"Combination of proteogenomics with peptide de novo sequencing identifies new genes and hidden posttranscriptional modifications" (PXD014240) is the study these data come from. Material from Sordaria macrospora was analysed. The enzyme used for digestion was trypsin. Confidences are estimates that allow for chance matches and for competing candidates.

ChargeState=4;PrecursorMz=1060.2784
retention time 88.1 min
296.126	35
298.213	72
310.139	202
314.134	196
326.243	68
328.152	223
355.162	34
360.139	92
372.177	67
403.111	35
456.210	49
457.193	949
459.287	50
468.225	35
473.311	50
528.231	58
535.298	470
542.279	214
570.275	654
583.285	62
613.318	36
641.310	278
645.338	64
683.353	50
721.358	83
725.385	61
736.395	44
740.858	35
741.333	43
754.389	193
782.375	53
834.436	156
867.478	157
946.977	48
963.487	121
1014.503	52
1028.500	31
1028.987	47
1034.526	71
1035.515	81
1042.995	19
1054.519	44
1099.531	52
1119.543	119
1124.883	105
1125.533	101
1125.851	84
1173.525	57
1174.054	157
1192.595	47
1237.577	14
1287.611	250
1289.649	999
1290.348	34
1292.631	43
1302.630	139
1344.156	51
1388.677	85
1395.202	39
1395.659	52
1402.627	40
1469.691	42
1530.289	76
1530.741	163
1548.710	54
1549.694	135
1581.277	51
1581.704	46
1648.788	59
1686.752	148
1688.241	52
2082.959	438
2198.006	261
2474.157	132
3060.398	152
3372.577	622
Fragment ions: y4 (535.298), y6 +AD (721.358), y7 +L (834.436), y8 +E (963.487), y9 +A (1034.526), y11 +SA (1192.595), y12 +P (1289.649), y12++ (645.338), y20++ (1099.531), y21+++ +F (782.375), y22 +E (2474.157), y22++ (1237.577), b3 +LLA (298.213), b7 (754.389), b8 +I (867.478), b7-H2O (736.395), internal-PDT-H2O (296.126), internal-PTE-H2O (310.139), internal-PDT (314.134), internal-PTE (328.152), internal-TEE (360.139), internal-EEI (372.177), internal-PSAAE (456.210), internal-PTEE (457.193), internal-PTEEI (570.275)
Top hit: LLAPTEEIPDTPSSTIVEFGDTDRNHLPSAAELADNVFR (confidence 90%)
Modifications: none; Elemental formula: C185H289N49O65; Protein: Uncharacterized protein (SMACR_06903, A0A8S8ZXC5); Location: 77-115; Precursor neutral mass: 4237.084 Da; Order not shown by the fragments: L1-A3, P4-E7, P9-V17, G20-L27, S29-A30, A34-D35, N36-R39